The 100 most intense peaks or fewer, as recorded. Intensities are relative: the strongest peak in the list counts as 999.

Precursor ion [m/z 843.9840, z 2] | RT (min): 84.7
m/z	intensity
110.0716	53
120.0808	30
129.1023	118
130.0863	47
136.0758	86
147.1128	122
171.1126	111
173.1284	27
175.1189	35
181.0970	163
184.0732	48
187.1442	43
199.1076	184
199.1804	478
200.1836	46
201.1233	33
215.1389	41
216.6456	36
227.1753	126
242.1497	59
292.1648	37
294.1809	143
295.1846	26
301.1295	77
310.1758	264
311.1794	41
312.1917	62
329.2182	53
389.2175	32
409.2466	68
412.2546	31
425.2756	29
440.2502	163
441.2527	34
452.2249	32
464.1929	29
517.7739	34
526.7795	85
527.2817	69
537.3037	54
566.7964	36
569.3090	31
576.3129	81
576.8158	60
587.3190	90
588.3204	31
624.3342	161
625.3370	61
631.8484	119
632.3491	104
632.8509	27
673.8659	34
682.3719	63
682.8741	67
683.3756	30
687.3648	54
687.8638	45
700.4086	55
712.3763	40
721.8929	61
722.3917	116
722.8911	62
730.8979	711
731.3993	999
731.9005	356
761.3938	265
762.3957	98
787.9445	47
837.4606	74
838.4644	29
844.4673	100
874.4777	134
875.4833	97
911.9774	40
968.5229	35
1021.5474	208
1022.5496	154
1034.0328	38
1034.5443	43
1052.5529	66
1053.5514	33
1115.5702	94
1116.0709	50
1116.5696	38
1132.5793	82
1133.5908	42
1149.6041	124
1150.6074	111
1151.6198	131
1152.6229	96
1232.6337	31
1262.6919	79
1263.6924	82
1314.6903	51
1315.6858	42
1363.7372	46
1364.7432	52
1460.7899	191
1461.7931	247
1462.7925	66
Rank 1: LIPTLQFIHSQVYK
Match confidence: firm
Other contenders: -
PTMs: none; Elemental formula: C81H127N19O20; Mass error: +1.8 ppm; Bond coverage: 12 of 13; Organism: Phaffia rhodozyma; Observed mass: 1685.953 Da
Peak assignments: 110.0716 immonium H | 120.0808 immonium F | 129.1023 y1-H2O | 130.0863 y1-NH3 | 136.0758 immonium Y | 147.1128 y1 | 171.1126 PT-CO internal | 181.0970 PT-H2O internal | 187.1442 TL-CO internal | 199.1076 PT internal | 199.1804 a2 | 200.1836 a2+i | 215.1389 TL internal | 227.1753 b2 | 242.1497 LQ internal | 292.1648 y2-H2O | 294.1809 IPT-H2O internal | 295.1846 IPT-H2O internal+i | 310.1758 y2 | 311.1794 y2+i | 312.1917 IPT internal | 389.2175 LQF internal | 409.2466 y3 | 425.2756 b4 | 440.2502 PTLQ internal | 441.2527 PTLQ internal+i | 452.2249 HSQV internal | 537.3037 y4 | 566.7964 y9-NH3^2 | 587.3190 PTLQF internal | 588.3204 PTLQF internal+i | 624.3342 y5 | 625.3370 y5+i | 631.8484 y10^2 | 632.3491 y10^2+i | 632.8509 y10^2+2i | 682.3719 y11^2 | 682.8741 y11^2+i | 683.3756 y11^2+2i | 721.8929 y12-H2O^2 | 722.3917 y12-NH3^2 | 722.8911 y12-NH3^2+i | 730.8979 y12^2 | 731.3993 y12^2+i | 731.9005 y12^2+2i | 761.3938 y6 | 762.3957 y6+i | 874.4777 y7 | 875.4833 y7+i | 1021.5474 y8 | 1022.5496 y8+i | 1132.5793 y9-NH3 | 1133.5908 y9-NH3+i | 1149.6041 y9 | 1150.6074 y9+i | 1151.6198 y9+2i | 1152.6229 y9+3i | 1262.6919 y10 | 1263.6924 y10+i | 1363.7372 y11 | 1364.7432 y11+i | 1460.7899 y12 | 1461.7931 y12+i | 1462.7925 y12+2i

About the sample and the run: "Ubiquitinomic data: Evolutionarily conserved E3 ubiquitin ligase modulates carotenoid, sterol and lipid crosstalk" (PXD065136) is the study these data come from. The sample analysed here came from Phaffia rhodozyma. Recorded for this sample: strain: CBS 6938; material: cells; time: 12 h culture; extract: K-ε-GG ubiquitin remnant peptide enrichment. The digesting enzyme was trypsin. The peptide ions were fragmented by HCD; the mass spectrometer was Q Exactive HF-X.